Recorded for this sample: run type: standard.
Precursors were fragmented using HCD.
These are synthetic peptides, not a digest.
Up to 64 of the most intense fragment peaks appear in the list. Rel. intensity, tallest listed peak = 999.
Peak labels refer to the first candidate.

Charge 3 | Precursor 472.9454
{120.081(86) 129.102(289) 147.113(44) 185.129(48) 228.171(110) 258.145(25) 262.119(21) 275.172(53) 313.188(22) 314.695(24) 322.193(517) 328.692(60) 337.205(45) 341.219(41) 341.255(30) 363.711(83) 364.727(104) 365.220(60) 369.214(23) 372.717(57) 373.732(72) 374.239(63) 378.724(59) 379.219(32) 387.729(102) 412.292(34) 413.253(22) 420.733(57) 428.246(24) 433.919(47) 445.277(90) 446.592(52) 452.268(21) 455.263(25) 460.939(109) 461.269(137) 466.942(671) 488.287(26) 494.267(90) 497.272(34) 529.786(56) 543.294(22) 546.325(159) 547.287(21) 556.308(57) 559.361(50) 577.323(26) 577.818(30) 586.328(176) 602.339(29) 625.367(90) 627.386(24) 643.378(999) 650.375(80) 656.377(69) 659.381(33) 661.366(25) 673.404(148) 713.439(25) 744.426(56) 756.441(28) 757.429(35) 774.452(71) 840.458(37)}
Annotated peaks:
147.113: y1
275.172: y2
374.239: y3
445.277: y4
546.325: y5
643.378: y6
322.193: y6++
744.426: y7
372.717: y7++
659.381: y12++
228.171: b2
341.255: b3
412.292: b4
559.361: b5
673.404: b6
337.205: b6++
774.452: b7
387.729: b7++
129.102: y1-H2O
258.145: y2-NH3
428.246: y4-NH3
625.367: y6-H2O
313.188: y6-H2O++
363.711: y7-H2O++
840.458: y8-H2O
420.733: y8-H2O++
494.267: y9-H2O++
529.786: y10-H2O++
586.328: y11-H2O++
650.375: y12-H2O++
656.377: b6-NH3
328.692: b6-NH3++
756.441: b7-H2O
757.429: b7-NH3
378.724: b7-H2O++
379.219: b7-NH3++
466.942: parent-H2O+++
185.129: int IA
262.119: int FN
369.214: int PTAV
497.272: int PTAVQ
120.081: immonium F
What it could be:
#1 VKIAFNTPTAVQK (prob. 0.99)
Molecular formula: C65H109N17O18
Explained intensity: 83%
Backbone bonds with an ion: 12 of 12
Observed mass: 1415.814 Da
Order taken from the database: none